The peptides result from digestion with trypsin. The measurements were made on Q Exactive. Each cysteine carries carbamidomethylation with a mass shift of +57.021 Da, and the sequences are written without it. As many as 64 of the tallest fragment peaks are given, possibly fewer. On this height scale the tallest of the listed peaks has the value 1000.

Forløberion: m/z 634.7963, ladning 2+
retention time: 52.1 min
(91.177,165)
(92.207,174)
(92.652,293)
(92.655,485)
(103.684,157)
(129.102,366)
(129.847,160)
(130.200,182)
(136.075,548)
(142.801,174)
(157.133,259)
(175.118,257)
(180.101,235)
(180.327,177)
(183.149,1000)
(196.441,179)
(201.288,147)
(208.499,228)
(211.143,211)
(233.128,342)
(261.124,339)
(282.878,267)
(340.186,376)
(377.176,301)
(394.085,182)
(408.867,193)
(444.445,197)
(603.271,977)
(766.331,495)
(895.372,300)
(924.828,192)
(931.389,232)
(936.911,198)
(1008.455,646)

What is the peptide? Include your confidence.
YPIEYPESDR 99%

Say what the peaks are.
{"imm Y": 136.075, "y1": 175.118, "a2": 233.128, "b2": 261.124, "internal PIE": 340.186, "y3": 377.176, "y5": 603.271, "y6": 766.331, "y7": 895.372, "y8": 1008.455}

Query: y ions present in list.
y1, y3, y5, y6, y7 and y8.